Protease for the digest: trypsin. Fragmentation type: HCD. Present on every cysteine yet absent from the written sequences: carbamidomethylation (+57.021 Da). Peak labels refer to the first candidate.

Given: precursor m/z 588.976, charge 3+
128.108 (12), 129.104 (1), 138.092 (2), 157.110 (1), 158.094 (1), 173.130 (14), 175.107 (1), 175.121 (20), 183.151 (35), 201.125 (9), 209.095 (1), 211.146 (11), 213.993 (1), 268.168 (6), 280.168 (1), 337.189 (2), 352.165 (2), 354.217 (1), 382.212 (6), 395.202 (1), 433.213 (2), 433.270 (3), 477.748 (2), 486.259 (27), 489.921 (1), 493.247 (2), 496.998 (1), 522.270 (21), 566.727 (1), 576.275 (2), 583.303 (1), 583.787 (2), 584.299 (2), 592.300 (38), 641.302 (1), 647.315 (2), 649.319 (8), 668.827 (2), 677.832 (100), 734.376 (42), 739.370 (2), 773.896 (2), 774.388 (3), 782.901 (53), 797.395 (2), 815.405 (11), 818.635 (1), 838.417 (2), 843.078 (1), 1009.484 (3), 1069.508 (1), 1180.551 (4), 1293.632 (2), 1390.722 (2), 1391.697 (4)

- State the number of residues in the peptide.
  Residues: 17.

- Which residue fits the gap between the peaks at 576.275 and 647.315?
  The distance between the peaks is 71.040, which fits the residue mass of alanine (A), 71.037.

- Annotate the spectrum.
  - y13(2+), 677.832
- y15(2+), 782.901
- y14(2+), 734.376
- y11(2+), 592.300
- int PL-CO, 183.151
- y9(2+), 486.259
- y15(3+), 522.270
- y1, 175.121
- a2, 173.130
- y8, 815.405
- int PL, 211.146
- b2, 201.125
- y12(2+), 649.319
- int PLG, 268.168
- int PLGN, 382.212
- y15-NH3(2+), 774.388
- y8-H2O, 797.395
- y11-NH3(2+), 583.787
- y6, 647.315
- y13-H2O(2+), 668.827
- y5, 576.275
- y15-H2O(2+), 773.896
- y9-NH3(2+), 477.748
- y10-NH3, 1069.508
- y14(3+), 489.921
- y1-H2O, 157.110
- y1-NH3, 158.094
- prec-NH3(3+), 583.303
- b3-H2O, 280.168

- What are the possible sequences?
  VTPLGNPDRPAAGQTDR - 0.99